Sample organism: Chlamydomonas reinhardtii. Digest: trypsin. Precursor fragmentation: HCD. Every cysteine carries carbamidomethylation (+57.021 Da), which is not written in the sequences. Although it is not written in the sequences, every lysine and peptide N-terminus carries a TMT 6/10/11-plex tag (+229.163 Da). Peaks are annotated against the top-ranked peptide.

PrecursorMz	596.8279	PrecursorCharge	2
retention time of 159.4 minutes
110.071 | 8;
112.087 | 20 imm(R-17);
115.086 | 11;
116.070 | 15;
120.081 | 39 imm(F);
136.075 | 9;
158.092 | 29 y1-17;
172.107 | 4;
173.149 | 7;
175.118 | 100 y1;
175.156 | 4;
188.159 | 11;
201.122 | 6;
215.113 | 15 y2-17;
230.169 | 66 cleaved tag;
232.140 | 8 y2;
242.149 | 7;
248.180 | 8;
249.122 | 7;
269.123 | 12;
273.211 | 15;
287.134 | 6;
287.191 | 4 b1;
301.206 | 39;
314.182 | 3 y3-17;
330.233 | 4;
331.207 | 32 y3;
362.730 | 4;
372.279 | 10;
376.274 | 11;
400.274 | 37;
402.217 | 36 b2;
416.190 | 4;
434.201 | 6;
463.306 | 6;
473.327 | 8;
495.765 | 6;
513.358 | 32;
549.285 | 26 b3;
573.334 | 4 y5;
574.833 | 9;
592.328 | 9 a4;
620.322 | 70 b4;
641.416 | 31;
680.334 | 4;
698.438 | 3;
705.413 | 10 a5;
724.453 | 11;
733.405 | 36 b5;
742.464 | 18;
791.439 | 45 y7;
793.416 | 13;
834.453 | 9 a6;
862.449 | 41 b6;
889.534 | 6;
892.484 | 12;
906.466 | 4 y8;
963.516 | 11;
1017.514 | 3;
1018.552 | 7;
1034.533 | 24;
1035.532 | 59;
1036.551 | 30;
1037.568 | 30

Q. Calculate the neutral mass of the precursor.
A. 1191.641 Da, the result of (m/z minus 1.00728) times 2.

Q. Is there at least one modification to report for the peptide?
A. None to report.

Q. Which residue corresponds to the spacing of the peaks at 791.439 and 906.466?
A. The interval measures 115.027 and matches aspartate (D), residue mass 115.027.

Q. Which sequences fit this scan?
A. GDFAIEVGR, confident, 99%
Another precursor seems to contribute: AVLQTFER (2+, m/z 596.85): b2 400.274, b3 513.358, b4 641.416, y5 680.334, b5 742.464, y6 793.416, b6 889.534, y7 892.484